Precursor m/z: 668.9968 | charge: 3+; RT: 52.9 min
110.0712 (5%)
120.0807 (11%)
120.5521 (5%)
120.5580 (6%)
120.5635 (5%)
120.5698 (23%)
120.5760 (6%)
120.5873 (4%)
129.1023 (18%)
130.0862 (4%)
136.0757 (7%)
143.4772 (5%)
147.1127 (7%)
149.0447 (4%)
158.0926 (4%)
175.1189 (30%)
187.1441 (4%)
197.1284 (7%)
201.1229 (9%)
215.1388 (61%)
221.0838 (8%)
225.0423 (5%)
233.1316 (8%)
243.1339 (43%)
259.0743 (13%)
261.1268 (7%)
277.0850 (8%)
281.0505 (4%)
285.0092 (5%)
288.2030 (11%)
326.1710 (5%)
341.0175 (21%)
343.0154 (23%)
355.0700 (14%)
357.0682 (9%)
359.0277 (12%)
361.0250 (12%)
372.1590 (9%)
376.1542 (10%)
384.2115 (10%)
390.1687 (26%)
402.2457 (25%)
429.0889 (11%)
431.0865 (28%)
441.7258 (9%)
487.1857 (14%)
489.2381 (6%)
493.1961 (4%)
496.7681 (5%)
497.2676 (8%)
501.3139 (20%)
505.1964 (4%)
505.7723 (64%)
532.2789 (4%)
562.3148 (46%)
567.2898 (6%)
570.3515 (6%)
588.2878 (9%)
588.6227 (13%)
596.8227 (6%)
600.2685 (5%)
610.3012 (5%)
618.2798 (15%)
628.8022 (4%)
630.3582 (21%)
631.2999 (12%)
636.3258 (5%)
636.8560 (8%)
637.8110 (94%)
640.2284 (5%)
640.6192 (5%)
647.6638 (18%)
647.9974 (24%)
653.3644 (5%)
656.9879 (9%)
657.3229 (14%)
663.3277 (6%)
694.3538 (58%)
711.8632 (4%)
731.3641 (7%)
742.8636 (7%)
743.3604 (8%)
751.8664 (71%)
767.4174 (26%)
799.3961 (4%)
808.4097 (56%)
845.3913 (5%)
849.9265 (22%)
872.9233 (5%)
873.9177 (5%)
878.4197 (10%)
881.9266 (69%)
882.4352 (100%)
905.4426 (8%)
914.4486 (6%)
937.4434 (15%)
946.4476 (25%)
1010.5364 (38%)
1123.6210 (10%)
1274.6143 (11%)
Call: IEM[Oxidation]LDLC[Trioxidation]LKDHEVNIR - fairly confident, 90%
Elemental formula: C83H141N23O30S2
Matched intensity: 74%
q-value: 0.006
Residues the ladder does not order: none
Assigned peaks: 882.4352 y7; 637.8110 y10++; 751.8664 y12++; 881.9266 y14++; 505.7723 y8++; 215.1388 a2; 694.3538 y11++; 808.4097 y13++; 562.3148 y9++; 243.1339 b2; 1010.5364 y8; 175.1189 y1; 390.1687 b3; 767.4174 y6; 946.4476 y15++; 402.2457 y3; 647.9974 p-CH4SO+++ M+1; 849.9265 y14-CH4SO++; 630.3582 y5; 501.3139 y4; 647.6638 p-CH4SO+++; 937.4434 y15-H2O++; 618.2798 b5; 259.0743 int(EM[Oxidation]-H2O); 588.6227 y14+++ M+1; 631.2999 y15+++; 1274.6143 y10; 288.2030 y2; 376.1542 int(M[Oxidation]LD); 1123.6210 y9; 384.2115 y6++; 588.2878 y14+++; 441.7258 y7++; 372.1590 b3-H2O; 743.3604 y12-NH3++; 277.0850 int(EM[Oxidation]); 233.1316 int(M[Oxidation]L-CO); 261.1268 int(M[Oxidation]L); 731.3641 b6; 742.8636 y12-H2O++; 489.2381 int(M[Oxidation]LDL); 914.4486 y15-CH4SO++; 496.7681 y8-H2O++; 326.1710 b3-CH4SO; 872.9233 y14-H2O++; 600.2685 b5-H2O; 110.0712 imm H; 628.8022 y10-H2O++; 493.1961 int(LDLC[Trioxidation]); 505.1964 int(EM[Oxidation]LD); 799.3961 y13-H2O++; 158.0926 y1-NH3

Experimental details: Source organism: Caenorhabditis elegans. Experimental condition: treatment: BS3 cross-linking; dose: 0.5 mM BS3; extract: in-gel trypsin digest of cross-linked bands. Digestion enzyme: trypsin. For these measurements the instrument was Orbitrap Ascend.